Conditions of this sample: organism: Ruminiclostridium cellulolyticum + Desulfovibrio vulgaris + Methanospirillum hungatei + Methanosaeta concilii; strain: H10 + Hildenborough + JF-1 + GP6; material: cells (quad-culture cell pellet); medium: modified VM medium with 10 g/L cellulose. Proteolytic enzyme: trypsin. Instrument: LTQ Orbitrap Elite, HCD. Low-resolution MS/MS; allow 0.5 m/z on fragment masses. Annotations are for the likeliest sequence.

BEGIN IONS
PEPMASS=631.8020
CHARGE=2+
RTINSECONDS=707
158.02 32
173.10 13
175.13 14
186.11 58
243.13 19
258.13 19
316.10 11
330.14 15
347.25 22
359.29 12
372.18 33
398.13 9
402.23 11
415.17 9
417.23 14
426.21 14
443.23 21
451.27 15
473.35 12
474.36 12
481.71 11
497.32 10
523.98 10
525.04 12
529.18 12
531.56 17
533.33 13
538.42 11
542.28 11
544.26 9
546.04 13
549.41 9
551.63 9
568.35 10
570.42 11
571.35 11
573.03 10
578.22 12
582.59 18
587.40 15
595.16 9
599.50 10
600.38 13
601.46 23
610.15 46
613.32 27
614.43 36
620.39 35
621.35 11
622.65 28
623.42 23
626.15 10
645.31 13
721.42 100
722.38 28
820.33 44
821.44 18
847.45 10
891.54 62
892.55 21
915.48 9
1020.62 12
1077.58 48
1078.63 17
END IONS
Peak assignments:
175.13 y1
347.25 y3
533.33 y5
620.39 y6
721.42 y7
820.33 y8
891.54 y9
1020.62 y10
1077.58 y11
186.11 b2
243.13 b3
372.18 b4
443.23 b5
542.28 b6
426.21 b5-17
158.02 a2
415.17 a5
621.35 y6 M+1
722.38 y7 M+1
821.44 y8 M+1
892.55 y9 M+1
1078.63 y11 M+1
Plausible peptides:
1. NAGEAVTSADTAR, probability 0.99
Modified residues: none; Theoretical neutral mass: 1261.5899 Da; Error: -0.3 ppm; Bond coverage: 9 of 12; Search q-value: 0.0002; Protein match: Methyl-accepting chemotaxis protein (DVU_2295, Q729Q4); Position in protein: 553-565; Species: Nitratidesulfovibrio vulgaris; Observed mass: 1261.589 Da